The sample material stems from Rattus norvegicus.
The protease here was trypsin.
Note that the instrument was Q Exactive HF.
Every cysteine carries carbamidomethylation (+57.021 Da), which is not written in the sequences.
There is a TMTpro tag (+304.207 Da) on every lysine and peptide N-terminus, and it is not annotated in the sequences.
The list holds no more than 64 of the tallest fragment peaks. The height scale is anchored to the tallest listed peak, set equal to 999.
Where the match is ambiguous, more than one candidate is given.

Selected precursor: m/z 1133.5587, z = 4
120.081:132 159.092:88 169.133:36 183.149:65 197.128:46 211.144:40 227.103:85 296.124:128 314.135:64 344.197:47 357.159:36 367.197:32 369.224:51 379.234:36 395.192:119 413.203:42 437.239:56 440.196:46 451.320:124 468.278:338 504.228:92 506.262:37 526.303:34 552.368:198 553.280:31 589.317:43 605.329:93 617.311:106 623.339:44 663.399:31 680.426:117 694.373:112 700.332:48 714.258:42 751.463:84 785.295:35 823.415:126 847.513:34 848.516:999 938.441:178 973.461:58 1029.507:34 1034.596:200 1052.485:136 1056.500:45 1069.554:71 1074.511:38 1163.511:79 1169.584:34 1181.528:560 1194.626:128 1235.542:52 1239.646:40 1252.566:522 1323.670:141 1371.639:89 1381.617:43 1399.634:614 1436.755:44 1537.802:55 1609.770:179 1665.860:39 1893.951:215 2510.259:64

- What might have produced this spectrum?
  #1 YPEEDNEAFPLPESVPVFCLPMGATIECWPAQTK (99%)

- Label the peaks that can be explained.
  120.081 → immonium F
159.092 → immonium W
169.133 → int VP-CO
183.149 → int PL-CO
197.128 → int VP
211.144 → int PL
227.103 → int PE
296.124 → int PES-H2O
314.135 → int PES
344.197 → int PVF
357.159 → int PMGA
413.203 → int PESV
437.239 → int PLPE
451.320 → y1
468.278 → b1
504.228 → int PVFC
552.368 → y2
617.311 → int PVFCL
623.339 → int PLPESV
663.399 → y3-NH3
680.426 → y3
694.373 → b3
714.258 → int PEEDNE
751.463 → y4
823.415 → b4
848.516 → y5
938.441 → b5
1034.596 → y6
1052.485 → b6
1163.511 → b7-H2O
1181.528 → b7
1194.626 → y7
1235.542 → b8-NH3
1252.566 → b8
1323.670 → y8
1371.639 → a9
1381.617 → b9-H2O
1399.634 → b9
1436.755 → y9
1537.802 → y10
1609.770 → b11
1665.860 → y12
1893.951 → y14
2510.259 → y19

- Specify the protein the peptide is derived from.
  DENN domain containing 4B (Dennd4b, F1LTT7), residues 230 to 263.